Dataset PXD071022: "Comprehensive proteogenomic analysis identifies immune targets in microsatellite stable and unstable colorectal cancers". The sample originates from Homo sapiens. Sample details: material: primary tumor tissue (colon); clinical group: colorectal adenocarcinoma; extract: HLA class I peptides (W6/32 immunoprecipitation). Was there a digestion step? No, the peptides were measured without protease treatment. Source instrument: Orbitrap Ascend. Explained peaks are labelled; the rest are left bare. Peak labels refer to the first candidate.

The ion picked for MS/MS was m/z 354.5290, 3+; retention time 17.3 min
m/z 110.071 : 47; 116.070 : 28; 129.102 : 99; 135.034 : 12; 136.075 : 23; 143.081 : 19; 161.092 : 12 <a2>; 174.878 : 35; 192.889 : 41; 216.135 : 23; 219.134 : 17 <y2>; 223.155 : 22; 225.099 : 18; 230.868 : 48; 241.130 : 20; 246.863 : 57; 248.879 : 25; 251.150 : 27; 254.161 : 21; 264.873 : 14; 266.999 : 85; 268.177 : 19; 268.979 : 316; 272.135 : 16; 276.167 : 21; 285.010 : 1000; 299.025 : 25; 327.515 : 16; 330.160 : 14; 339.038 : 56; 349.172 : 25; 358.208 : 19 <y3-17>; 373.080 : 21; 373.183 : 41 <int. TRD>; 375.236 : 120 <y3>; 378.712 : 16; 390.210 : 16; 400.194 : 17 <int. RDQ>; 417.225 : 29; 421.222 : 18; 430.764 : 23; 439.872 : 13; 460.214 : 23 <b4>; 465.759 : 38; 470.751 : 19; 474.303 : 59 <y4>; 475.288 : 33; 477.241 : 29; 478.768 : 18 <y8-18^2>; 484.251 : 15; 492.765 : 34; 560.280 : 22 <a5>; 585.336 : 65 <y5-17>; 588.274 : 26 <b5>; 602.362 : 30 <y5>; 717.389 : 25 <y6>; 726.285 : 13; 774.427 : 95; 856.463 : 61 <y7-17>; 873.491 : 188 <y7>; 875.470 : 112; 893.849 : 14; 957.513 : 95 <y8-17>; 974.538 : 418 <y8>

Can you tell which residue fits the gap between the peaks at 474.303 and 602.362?
Gap 128.059: glutamine (Q), residue mass 128.059.

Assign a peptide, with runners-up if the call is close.
STRDQVRTV
Chance of being right: 99%